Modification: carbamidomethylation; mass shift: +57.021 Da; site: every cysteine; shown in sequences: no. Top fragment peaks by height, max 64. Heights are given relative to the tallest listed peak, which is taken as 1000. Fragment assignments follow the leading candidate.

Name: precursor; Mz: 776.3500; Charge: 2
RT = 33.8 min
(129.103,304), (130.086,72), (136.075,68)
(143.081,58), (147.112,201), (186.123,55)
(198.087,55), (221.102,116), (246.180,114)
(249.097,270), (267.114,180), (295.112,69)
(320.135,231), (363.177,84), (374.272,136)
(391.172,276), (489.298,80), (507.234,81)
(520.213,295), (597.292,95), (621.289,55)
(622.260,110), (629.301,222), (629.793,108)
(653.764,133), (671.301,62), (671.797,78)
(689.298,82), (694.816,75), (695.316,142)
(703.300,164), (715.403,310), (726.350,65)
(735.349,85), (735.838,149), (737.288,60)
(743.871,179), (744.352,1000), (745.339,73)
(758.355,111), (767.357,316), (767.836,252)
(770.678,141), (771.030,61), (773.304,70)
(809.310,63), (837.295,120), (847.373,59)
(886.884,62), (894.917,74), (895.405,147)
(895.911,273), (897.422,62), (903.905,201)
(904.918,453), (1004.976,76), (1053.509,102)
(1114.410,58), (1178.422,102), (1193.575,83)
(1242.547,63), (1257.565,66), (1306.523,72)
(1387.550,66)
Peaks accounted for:
y1	147.112
y2	246.180
y3	374.272
y4	489.298
y6	715.403
y11	1257.565
y11^2+	629.301
y12^2+	694.816
b2	295.112
b7	837.295
b10	1178.422
b11	1306.523
b11^2+	653.764
b12^2+	703.300
y1-18	129.103
y1-17	130.086
b7-64	773.304
b12-18	1387.550
a2	267.114
a7	809.310
parent-64^2+	744.352
parent-18^2+	767.357
parent-17^2+	767.836
imm(Y)	136.075
Leading candidate: YMGM[+15.9949]SNHPEDKVK
P(correct): 0.99
Lower-ranked matches: none found
Matched intensity: 47%
Bond coverage: 7 of 12
Precursor neutral mass: 1550.685 Da
Order not shown by the fragments: G3-H7, P8-E9

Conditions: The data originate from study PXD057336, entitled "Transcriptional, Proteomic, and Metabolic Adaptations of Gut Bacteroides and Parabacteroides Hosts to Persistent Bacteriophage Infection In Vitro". The digestion used trypsin. Acquired on Orbitrap Exploris 480 with HCD.